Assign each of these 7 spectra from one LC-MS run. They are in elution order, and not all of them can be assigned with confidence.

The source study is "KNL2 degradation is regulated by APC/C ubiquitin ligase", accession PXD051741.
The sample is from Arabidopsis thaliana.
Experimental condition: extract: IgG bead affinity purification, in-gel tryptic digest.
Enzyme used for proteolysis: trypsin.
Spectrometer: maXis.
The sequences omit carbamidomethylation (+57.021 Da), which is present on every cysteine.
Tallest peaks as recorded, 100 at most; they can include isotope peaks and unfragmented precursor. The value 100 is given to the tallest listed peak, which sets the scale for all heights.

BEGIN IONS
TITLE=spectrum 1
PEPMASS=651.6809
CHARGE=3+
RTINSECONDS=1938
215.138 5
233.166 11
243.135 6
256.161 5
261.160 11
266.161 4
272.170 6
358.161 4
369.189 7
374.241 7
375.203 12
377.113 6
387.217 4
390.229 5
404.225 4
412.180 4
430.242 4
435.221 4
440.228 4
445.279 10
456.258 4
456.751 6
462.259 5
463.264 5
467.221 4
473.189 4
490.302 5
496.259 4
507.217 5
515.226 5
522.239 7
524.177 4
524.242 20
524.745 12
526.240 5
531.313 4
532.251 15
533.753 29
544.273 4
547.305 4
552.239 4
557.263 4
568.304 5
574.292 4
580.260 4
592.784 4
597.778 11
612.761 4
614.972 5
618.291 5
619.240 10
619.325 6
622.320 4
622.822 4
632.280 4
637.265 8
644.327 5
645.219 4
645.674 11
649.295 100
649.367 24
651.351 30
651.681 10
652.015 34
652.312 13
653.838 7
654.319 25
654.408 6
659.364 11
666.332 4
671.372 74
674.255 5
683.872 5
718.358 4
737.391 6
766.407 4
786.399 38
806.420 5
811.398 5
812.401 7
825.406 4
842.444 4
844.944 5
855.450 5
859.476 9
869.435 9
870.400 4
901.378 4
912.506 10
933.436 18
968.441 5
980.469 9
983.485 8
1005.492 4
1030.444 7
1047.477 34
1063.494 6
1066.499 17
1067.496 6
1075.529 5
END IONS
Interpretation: EIVHVESGELSIQRPMK as its M+1 isotope (35%) / anything else (65%)
Assigned peaks:
215.14 a2
243.14 b2
266.16 y4²⁺
375.20 y3
430.24 y7²⁺
531.31 y4
645.67 parent-NH3³⁺
651.35 parent³⁺
651.68 parent³⁺ M+1
659.36 y5
737.39 y13²⁺
842.44 y7-NH3
855.45 y15²⁺
859.48 y7
980.47 b9
1075.53 b10-H2O

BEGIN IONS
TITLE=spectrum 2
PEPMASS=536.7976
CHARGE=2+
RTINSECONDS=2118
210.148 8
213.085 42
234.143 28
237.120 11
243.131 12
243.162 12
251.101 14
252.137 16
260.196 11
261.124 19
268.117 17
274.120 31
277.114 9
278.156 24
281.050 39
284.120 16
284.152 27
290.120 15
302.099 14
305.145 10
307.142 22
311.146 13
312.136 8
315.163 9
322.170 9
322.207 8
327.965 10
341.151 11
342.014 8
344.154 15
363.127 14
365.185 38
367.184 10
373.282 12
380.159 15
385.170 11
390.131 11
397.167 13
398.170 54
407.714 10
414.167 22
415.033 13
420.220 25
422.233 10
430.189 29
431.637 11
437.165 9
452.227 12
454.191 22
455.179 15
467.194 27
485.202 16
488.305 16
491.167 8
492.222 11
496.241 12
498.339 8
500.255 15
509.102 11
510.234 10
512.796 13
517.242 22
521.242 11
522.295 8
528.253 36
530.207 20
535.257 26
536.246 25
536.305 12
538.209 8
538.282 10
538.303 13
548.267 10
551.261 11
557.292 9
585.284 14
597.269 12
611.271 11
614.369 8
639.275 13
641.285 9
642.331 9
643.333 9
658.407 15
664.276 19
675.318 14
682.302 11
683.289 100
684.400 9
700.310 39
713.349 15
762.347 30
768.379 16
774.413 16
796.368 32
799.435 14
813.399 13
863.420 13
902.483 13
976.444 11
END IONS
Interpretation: (+42.01)-KDEGIDLLK (90%)
Assigned peaks:
260.20 y2
373.28 y3
397.17 b3-H2O
454.19 b4-H2O
455.18 b4-NH3
488.31 y4
557.29 a5
585.28 b5
658.41 y6
682.30 b6-H2O
683.29 b6-NH3
700.31 b6
796.37 b7-NH3
813.40 b7
902.48 y8

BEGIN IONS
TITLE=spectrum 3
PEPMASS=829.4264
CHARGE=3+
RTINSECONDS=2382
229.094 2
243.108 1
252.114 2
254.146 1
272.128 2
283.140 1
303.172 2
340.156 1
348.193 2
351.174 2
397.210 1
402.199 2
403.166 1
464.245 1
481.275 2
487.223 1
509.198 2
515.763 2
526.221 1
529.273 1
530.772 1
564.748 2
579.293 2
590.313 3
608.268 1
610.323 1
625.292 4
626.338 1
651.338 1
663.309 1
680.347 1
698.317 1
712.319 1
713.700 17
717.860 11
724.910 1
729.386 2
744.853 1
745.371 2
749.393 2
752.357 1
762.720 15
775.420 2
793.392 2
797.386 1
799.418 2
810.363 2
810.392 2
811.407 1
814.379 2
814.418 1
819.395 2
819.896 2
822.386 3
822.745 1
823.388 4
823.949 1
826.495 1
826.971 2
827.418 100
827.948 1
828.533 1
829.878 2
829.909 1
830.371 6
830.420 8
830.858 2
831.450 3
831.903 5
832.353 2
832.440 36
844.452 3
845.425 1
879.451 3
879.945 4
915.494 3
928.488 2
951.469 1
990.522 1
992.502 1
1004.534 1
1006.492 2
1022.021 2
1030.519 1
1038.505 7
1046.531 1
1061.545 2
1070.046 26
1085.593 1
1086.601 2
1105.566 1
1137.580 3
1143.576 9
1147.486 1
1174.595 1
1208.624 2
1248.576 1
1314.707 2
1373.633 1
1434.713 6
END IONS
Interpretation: SIFPGQVVGIEGQNPSGHYLTASK (45%) / anything else (55%)
Assigned peaks:
348.19 b3
530.77 y10²⁺
579.29 y11-NH3²⁺
680.35 y13²⁺
713.70 y21³⁺
729.39 b7
744.85 y14²⁺
762.72 y22³⁺
879.45 y17²⁺
879.95 y17²⁺ M+1
1061.55 y21-NH3²⁺
1070.05 y21²⁺
1143.58 y22²⁺
1174.60 y11

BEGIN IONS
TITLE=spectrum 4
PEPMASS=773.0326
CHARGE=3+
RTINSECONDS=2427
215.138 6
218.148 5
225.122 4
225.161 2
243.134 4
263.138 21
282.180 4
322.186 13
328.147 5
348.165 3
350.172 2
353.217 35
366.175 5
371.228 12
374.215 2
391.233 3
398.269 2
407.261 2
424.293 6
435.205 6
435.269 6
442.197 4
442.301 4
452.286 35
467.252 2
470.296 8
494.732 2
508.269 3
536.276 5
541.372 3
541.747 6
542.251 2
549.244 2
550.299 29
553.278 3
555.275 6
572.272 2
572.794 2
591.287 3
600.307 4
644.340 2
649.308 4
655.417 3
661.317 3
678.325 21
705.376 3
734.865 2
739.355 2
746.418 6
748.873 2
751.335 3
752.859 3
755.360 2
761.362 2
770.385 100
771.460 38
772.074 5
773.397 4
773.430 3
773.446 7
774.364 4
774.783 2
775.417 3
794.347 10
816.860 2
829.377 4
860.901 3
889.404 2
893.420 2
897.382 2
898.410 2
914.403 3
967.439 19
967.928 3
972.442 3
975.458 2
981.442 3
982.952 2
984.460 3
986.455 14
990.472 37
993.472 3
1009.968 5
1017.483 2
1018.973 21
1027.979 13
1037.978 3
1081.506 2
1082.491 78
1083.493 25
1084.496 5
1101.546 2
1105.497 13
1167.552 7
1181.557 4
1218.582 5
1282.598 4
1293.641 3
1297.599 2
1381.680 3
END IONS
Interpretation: ELLSELKSEEGDGTPHSSASPF (65%) / anything else (35%)
Assigned peaks:
215.14 a2
225.12 b2-H2O
243.13 b2
263.14 y2
350.17 y3
816.86 y16²⁺
829.38 y8
972.44 y19-H2O²⁺
975.46 b19-H2O²⁺
981.44 y19²⁺
984.46 b19²⁺
1018.97 b20-H2O²⁺
1027.98 b20²⁺
1037.98 y20²⁺

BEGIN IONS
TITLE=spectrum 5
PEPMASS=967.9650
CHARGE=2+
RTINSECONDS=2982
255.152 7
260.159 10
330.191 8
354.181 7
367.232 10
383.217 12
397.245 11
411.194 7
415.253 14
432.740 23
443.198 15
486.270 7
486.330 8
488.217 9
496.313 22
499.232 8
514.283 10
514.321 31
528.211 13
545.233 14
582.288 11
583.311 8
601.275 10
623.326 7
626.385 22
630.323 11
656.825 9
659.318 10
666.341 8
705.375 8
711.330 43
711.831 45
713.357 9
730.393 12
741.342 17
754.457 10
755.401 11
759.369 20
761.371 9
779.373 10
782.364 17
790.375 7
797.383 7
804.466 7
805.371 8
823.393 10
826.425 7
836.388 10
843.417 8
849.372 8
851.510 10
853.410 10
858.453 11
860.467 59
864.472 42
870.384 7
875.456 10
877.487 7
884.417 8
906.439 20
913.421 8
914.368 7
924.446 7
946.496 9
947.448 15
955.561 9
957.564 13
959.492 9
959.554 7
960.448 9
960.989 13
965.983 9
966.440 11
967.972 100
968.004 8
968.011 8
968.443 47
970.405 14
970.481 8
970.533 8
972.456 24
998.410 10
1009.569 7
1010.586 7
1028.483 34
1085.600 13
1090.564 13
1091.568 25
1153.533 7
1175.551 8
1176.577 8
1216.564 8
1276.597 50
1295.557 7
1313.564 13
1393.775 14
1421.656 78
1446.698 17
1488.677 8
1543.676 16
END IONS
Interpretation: MLENGLTFGSFDSNFVR as its M+1 isotope (70%) / anything else (30%)
Assigned peaks:
488.22 b4
528.21 b5-NH3
545.23 b5
759.37 b7
836.39 y15-H2O²⁺
884.42 y7
906.44 b8
1028.48 y9
1175.55 y10
1276.60 y11
1295.56 b12-NH3
1446.70 y13

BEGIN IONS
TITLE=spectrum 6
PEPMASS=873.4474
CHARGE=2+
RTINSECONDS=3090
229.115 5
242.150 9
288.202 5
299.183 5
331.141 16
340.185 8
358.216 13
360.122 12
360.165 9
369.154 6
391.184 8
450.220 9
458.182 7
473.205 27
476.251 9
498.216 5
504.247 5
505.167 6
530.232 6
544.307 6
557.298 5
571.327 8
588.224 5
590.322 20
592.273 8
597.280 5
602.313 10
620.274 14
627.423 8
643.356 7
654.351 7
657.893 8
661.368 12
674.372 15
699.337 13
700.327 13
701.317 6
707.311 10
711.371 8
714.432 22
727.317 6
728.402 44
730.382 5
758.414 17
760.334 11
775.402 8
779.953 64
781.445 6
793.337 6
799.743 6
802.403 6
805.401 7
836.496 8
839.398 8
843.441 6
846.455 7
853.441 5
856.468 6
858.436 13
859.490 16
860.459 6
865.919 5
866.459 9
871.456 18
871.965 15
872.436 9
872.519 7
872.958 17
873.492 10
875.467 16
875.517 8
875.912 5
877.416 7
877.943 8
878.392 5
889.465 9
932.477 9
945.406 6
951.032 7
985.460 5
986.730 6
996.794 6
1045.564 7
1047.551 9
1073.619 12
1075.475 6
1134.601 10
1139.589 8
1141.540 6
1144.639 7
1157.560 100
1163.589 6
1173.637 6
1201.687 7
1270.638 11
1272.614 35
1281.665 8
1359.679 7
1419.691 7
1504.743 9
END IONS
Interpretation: LQFSLPSDAGSALVHGF (75%) / anything else (25%)
Assigned peaks:
242.15 b2
360.17 y3
476.25 b4
571.33 b5-H2O
643.36 y6
730.38 y7
858.44 y9
1157.56 y12
1270.64 y13
1504.74 y15

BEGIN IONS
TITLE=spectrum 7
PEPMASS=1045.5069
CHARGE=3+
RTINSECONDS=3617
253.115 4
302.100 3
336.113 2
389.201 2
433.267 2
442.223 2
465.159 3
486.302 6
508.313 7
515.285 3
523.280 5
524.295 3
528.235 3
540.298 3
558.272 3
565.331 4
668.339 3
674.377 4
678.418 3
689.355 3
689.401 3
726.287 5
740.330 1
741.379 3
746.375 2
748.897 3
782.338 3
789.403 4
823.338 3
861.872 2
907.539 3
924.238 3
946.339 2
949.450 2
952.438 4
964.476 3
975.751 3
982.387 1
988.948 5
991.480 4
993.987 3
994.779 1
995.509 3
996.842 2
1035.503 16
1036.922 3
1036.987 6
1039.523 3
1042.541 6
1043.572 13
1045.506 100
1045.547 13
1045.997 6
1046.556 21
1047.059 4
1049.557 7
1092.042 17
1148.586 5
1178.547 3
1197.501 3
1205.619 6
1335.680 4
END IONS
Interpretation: YDGEFNLLLSDWWHEAIPSQELGLSSK (85%) / anything else (15%)
Assigned peaks:
302.10 internal DGE
336.11 b3
465.16 b4
523.28 y10²⁺
726.29 b6
952.44 b8
988.95 b16²⁺
1035.50 y18²⁺
1036.99 b17-NH3²⁺
1039.52 parent-H2O³⁺
1045.51 parent³⁺
1092.04 y19²⁺
1148.59 y20²⁺
1335.68 y23²⁺